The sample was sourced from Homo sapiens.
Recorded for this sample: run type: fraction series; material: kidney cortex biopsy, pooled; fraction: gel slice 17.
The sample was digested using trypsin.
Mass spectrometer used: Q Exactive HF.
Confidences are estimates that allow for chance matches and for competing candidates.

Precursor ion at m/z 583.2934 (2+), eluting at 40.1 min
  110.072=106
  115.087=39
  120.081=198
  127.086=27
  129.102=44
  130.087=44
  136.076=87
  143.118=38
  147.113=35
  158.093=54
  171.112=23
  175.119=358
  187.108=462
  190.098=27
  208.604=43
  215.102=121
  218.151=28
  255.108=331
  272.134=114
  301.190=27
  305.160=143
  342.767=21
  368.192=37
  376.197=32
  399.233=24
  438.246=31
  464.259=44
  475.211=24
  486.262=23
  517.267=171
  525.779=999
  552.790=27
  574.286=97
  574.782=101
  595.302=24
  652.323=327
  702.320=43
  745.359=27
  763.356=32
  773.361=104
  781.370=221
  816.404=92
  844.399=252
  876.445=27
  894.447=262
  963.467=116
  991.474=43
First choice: DRLEGMAAFR 99%
Elemental formula: C49H80N16O15S
Error: +1.1 ppm
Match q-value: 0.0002
Organism: Homo sapiens
Residues the ladder does not order: none
Peaks accounted for:
  110.072=106 "?"
  115.087=39 "?"
  120.081=198 "imm F"
  127.086=27 "?"
  129.102=44 "?"
  130.087=44 "?"
  136.076=87 "?"
  143.118=38 "?"
  147.113=35 "?"
  158.093=54 "y1-NH3+"
  171.112=23 "?"
  175.119=358 "y1+"
  187.108=462 "?"
  190.098=27 "?"
  208.604=43 "?"
  215.102=121 "?"
  218.151=28 "?"
  255.108=331 "b2-NH3+"
  272.134=114 "b2+"
  301.190=27 "?"
  305.160=143 "y2-NH3+"
  342.767=21 "?"
  368.192=37 "b3-NH3+"
  376.197=32 "y3-NH3+"
  399.233=24 "internal RLE"
  438.246=31 "?"
  464.259=44 "y4+"
  475.211=24 "?"
  486.262=23 "?"
  517.267=171 "y9-NH3++"
  525.779=999 "y9++"
  552.790=27 "?"
  574.286=97 "p-H2O++"
  574.782=101 "p-NH3++"
  595.302=24 "y5+"
  652.323=327 "y6+"
  702.320=43 "b6+"
  745.359=27 "?"
  763.356=32 "y7-H2O+"
  773.361=104 "b7+"
  781.370=221 "y7+"
  816.404=92 "a8+"
  844.399=252 "b8+"
  876.445=27 "y8-H2O+"
  894.447=262 "y8+"
  963.467=116 "a9+"
  991.474=43 "b9+"